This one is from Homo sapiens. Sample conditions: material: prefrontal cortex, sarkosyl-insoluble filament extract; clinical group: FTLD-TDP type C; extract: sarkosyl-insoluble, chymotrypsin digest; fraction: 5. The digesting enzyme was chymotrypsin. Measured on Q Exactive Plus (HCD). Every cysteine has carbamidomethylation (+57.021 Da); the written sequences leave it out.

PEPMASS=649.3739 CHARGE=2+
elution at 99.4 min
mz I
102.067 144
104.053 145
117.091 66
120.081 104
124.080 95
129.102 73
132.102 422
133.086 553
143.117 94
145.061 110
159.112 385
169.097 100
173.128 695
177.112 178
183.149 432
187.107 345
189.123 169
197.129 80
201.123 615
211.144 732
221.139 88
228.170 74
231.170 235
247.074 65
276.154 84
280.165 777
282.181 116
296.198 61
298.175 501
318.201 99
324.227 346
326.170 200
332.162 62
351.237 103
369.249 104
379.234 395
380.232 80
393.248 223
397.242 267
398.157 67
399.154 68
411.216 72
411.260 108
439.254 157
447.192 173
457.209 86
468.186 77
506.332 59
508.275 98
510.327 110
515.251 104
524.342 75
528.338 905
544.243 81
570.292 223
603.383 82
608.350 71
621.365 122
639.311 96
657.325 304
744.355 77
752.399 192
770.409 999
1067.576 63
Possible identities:
- SLMDPLLPLSVL, very high, 99%
PTMs: none
Elemental formula: C60H104N12O17S
Calculated mass: 1296.7363 Da
Precursor error: -2.4 ppm
Intensity explained: 55%
Bonds covered: 9 of 11
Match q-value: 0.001
Organism: Homo sapiens
Measured neutral mass: 1296.733 Da
Ion assignments: 770.409 (b7), 528.338 (y5), 280.165 (internal-PLS-H2O), 173.128 (a2), 201.123 (b2), 298.175 (internal-PLS), 132.102 (y1), 324.227 (internal-PLL), 657.325 (b6), 397.242 (internal-PLSV), 231.170 (y2), 326.170 (internal-DPL), 752.399 (b7-H2O), 447.192 (b4), 439.254 (internal-DPLL), 104.053 (M immonium), 510.327 (y5-H2O), 411.260 (internal-LPLS), 318.201 (y3), 639.311 (b6-H2O), 457.209 (internal-LMDP), 544.243 (b5), 1067.576 (b10), 332.162 (b3)